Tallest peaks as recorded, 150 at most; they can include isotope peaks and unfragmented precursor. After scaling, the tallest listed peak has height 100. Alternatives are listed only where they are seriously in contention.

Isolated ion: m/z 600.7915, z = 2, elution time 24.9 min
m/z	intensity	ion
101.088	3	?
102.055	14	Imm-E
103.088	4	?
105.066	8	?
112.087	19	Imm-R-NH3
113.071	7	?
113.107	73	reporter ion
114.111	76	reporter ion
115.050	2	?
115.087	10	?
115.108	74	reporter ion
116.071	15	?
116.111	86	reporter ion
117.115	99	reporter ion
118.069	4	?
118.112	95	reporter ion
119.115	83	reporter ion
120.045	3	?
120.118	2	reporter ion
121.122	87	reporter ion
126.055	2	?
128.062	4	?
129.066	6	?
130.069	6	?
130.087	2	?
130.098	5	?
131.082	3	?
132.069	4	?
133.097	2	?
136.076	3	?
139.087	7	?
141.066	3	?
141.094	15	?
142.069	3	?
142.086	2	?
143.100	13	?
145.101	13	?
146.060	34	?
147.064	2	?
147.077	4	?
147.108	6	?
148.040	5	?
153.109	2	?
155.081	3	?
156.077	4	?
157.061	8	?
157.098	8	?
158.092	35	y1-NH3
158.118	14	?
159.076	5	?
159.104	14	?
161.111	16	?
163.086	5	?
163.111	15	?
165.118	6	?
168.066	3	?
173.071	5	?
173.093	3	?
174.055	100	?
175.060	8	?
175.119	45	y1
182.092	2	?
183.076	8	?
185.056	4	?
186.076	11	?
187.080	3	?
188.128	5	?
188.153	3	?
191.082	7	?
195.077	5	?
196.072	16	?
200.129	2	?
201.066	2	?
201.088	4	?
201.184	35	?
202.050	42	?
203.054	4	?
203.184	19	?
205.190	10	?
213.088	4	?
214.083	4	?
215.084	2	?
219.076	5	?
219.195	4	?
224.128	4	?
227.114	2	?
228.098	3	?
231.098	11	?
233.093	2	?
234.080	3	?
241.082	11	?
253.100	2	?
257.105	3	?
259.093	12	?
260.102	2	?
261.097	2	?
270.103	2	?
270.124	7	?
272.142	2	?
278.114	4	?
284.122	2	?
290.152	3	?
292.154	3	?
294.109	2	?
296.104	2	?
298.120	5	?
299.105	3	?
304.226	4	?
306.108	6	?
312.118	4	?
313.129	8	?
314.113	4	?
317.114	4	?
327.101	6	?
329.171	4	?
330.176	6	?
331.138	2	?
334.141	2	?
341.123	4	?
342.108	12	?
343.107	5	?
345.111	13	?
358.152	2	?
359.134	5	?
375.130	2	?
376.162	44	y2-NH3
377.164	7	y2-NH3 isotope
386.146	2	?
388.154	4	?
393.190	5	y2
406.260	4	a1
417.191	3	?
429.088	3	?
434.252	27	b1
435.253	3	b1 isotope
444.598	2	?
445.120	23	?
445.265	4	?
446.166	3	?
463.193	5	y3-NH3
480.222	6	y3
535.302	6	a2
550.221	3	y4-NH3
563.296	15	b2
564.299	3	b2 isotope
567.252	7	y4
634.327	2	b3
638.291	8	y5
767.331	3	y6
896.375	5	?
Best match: (+304.21)-EEASSW(+31.99)R (90%)
Formula: C43[13C]7H77N14[15N]O19
Calculated mass: 1199.5725 Da
Precursor mass error: -3.4 ppm
Backbone bonds with an ion: 6 of 6
Order taken from the database: none

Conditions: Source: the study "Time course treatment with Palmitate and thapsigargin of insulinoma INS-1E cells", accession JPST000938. Species of origin: Rattus rattus. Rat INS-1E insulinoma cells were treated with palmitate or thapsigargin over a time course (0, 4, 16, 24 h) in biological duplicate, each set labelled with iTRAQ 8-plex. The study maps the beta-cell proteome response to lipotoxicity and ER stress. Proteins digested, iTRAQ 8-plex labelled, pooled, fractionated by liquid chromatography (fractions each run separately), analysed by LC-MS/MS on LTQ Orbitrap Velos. Peptides were produced with trypsin as the protease. MS/MS on LTQ Orbitrap Velos, fragmentation by HCD.